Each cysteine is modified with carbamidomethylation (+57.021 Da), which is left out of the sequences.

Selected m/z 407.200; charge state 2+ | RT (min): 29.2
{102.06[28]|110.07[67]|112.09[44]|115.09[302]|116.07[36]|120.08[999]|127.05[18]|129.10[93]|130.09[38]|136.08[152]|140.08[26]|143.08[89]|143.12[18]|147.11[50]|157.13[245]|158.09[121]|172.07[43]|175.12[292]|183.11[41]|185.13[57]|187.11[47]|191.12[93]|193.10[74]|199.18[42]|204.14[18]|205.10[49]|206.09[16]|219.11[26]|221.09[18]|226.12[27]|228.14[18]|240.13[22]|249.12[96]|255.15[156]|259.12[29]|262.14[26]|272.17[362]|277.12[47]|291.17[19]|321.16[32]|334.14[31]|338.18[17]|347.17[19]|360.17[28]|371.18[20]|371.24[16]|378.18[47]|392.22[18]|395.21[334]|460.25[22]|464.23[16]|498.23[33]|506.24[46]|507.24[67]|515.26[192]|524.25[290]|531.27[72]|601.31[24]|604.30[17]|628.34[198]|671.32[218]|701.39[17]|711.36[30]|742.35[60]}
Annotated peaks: 175.12 is y1+ | 338.18 is y2+ | 395.21 is y3+ | 524.25 is y4+ | 671.32 is y5+ | 742.35 is y6+ | 143.08 is b2+ | 158.09 is y1-NH3+ | 321.16 is y2-NH3+ | 378.18 is y3-NH3+ | 506.24 is y4-H2O+ | 115.09 is a2+ | 191.12 is int. AF-CO | 193.10 is int. GY-CO | 219.11 is int. AF | 221.09 is int. GY | 249.12 is int. FE-CO | 277.12 is int. FE | 334.14 is int. FEG | 102.06 is immonium E | 112.09 is immonium R-NH3 | 120.08 is immonium F | 136.08 is immonium Y
Possible peptides:
#1 AAFEGYR (0.99)
PTMs: none; Matched intensity: 59%; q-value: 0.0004; Precursor neutral mass: 812.385 Da; Residues the ladder does not order: none

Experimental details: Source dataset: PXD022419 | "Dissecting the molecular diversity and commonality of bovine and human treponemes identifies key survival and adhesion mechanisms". Experimental condition: organism: Treponema sp. T19; material: cell pellet. The digesting enzyme was trypsin. The instrument used was Q Exactive.